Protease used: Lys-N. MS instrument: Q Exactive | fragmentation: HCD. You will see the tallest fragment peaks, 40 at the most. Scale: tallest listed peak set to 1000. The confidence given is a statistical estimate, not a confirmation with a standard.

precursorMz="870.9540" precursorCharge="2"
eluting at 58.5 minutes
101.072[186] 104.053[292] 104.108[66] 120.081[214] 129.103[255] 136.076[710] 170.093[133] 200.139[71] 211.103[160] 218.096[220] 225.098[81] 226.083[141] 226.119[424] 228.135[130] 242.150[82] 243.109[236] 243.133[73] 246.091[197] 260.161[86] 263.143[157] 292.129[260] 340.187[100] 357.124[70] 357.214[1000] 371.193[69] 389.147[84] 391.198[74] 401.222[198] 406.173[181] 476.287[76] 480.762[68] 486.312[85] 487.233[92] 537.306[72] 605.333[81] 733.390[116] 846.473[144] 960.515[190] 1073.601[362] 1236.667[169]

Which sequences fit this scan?
  KSFLEQINLYQNML (confidence 0.99)

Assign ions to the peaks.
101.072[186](imm. Q) 104.053[292](imm. M) 104.108[66](n/a) 120.081[214](imm. F) 129.103[255](n/a) 136.076[710](imm. Y) 170.093[133](n/a) 200.139[71](n/a) 211.103[160](n/a) 218.096[220](n/a) 225.098[81](n/a) 226.083[141](n/a) 226.119[424](n/a) 228.135[130](n/a) 242.150[82](n/a) 243.109[236](n/a) 243.133[73](n/a) 246.091[197](n/a) 260.161[86](n/a) 263.143[157](y2) 292.129[260](n/a) 340.187[100](n/a) 357.124[70](n/a) 357.214[1000](n/a) 371.193[69](int(LEQ)) 389.147[84](n/a) 391.198[74](int(NLY)) 401.222[198](n/a) 406.173[181](int(YQN)) 476.287[76](b4) 480.762[68](b8++) 486.312[85](n/a) 487.233[92](y4-H2O) 537.306[72](b9++) 605.333[81](b5) 733.390[116](b6) 846.473[144](b7) 960.515[190](b8) 1073.601[362](b9) 1236.667[169](b10)